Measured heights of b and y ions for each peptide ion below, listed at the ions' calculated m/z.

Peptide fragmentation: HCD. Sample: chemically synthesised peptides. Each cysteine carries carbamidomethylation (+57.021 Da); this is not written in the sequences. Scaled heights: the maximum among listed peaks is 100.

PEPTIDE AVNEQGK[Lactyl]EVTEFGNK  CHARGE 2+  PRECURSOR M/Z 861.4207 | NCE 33
147.113/19.2 = y1;
171.113/44.2 = b2;
261.156/16.9 = y2;
285.156/40.6 = b3;
318.177/60.4 = y3;
414.198/27.6 = b4;
465.246/78.7 = y4;
542.257/6.1 = b5;
594.288/33.7 = y5;
629.302/5.0 = b11^2;
654.825/3.8 = y11^2;
695.336/74.0 = y6;
794.404/46.8 = y7;
799.394/3.2 = b7;
923.447/69.0 = y8;
1123.563/30.1 = y9;
1180.584/100.0 = y10;
1308.643/21.7 = y11;
1437.686/15.1 = y12;
1551.729/8.6 = y13

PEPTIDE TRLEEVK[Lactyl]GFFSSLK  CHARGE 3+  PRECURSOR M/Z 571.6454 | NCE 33
147.113/14.4 = y1;
258.156/3.4 = b2;
260.197/9.2 = y2;
347.229/9.4 = y3;
364.701/2.2 = b6^2;
364.703/2.2 = y6^2;
371.240/2.0 = b3;
434.261/18.3 = y4;
493.269/12.9 = b8^2;
493.271/12.9 = y8^2;
500.283/13.4 = b4;
581.329/27.4 = y5;
629.325/75.9 = b5;
728.390/58.8 = y12^2;
728.394/58.8 = b6;
728.398/58.8 = y6;
785.419/100.0 = y7;
928.510/8.3 = b7;
985.531/35.5 = b8;
985.535/35.5 = y8;
1132.600/2.1 = b9

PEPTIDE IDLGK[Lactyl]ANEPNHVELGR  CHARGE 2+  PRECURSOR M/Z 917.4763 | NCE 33
175.119/53.0 = y1;
229.118/30.9 = b2;
232.140/33.4 = y2;
345.224/24.9 = y3;
474.267/42.3 = y4;
573.336/25.5 = y5;
599.340/11.0 = b5;
710.394/13.4 = y6;
746.879/8.5 = y13^2;
921.490/100.0 = y8;
1050.533/19.5 = y9;
1164.576/32.7 = y10;
1235.613/37.1 = y11;
1489.728/12.8 = b13;
1492.750/8.2 = y13

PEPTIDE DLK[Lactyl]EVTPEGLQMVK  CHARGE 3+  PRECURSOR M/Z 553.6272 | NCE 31
147.113/41.3 = y1;
229.118/25.6 = b2;
246.181/7.8 = y2;
279.642/0.4 = b4^2;
309.686/0.8 = y5^2;
329.176/4.1 = b5^2;
338.197/3.1 = y6^2;
377.222/10.7 = y3;
379.700/6.5 = b6^2;
429.234/78.5 = b3;
451.244/100.0 = y8^2;
501.768/2.6 = y9^2;
505.280/8.2 = y4;
558.277/56.1 = b4;
618.364/12.9 = y5;
641.830/0.2 = b11^2;
657.345/19.3 = b5;
675.386/51.4 = y6;
758.393/12.2 = b6;
804.428/35.8 = y7;
901.481/66.3 = y8;
1002.529/2.2 = y9;
1041.510/1.5 = b9;
1101.597/0.4 = y10;
1230.640/1.2 = y11

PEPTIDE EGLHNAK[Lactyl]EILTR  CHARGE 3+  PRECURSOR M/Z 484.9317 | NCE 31
138.587/0.2 = y2^2;
175.119/28.2 = y1;
187.071/1.4 = b2;
195.129/4.7 = y3^2;
219.111/0.1 = b4^2;
251.671/4.5 = y4^2;
276.132/0.2 = b5^2;
276.167/43.2 = y2;
311.651/0.1 = b6^2;
316.192/0.1 = y5^2;
389.251/100.0 = y3;
411.709/3.9 = b7^2;
416.250/4.4 = y6^2;
437.214/4.5 = b4;
451.769/0.2 = y7^2;
476.230/3.9 = b8^2;
502.335/73.4 = y4;
532.772/0.1 = b9^2;
551.257/5.2 = b5;
577.320/4.3 = y9^2;
631.377/81.8 = y5;
633.862/1.1 = y10^2;
639.838/0.3 = b11^2;
662.373/2.1 = y11^2;
822.410/7.5 = b7;
831.493/5.1 = y6;
902.531/1.1 = y7;
951.453/10.6 = b8;
1016.573/1.4 = y8;
1064.537/1.1 = b9

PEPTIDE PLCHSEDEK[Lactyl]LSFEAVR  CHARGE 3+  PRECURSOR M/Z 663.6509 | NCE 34
175.119/38.6 = y1;
474.267/22.6 = y4;
621.336/34.5 = y5;
708.367/100.0 = y6;
821.452/54.9 = y7;
1021.568/6.2 = y8

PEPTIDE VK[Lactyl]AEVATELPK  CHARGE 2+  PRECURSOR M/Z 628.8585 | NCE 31
147.113/33.5 = y1;
244.166/93.3 = y2;
300.192/99.9 = b2;
357.250/24.5 = y3;
371.229/23.4 = b3;
486.292/8.2 = y4;
500.271/15.0 = b4;
579.324/21.9 = y10^2;
587.340/25.6 = y5;
658.377/27.2 = y6;
670.377/0.9 = b6;
757.445/24.5 = y7;
771.425/0.8 = b7;
886.488/39.7 = y8;
900.467/0.5 = b8;
957.525/100.0 = y9;
1013.551/1.6 = b9;
1157.641/4.2 = y10

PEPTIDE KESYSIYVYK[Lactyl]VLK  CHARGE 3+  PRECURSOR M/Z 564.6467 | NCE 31
147.113/35.3 = y1;
180.136/0.2 = y3^2;
258.145/8.0 = b2;
260.197/22.4 = y2;
280.194/0.6 = y4^2;
345.177/10.8 = b3;
354.682/0.5 = b6^2;
359.265/23.7 = y3;
361.726/12.0 = y5^2;
411.260/5.6 = y6^2;
436.213/2.3 = b7^2;
485.748/0.1 = b8^2;
492.792/3.6 = y7^2;
508.240/8.0 = b4;
549.334/0.2 = y8^2;
559.381/32.4 = y4;
567.279/4.2 = b9^2;
595.272/33.3 = b5;
667.337/0.7 = b10^2;
674.382/0.1 = y10^2;
708.356/60.5 = b6;
722.445/100.0 = y5;
773.414/0.7 = b12^2;
782.419/0.1 = y12^2;
821.513/54.5 = y6;
871.420/24.8 = b7;
970.488/6.6 = b8;
984.576/27.3 = y7;
1097.661/0.5 = y8;
1133.551/2.1 = b9;
1333.667/1.0 = b10;
1432.736/0.3 = b11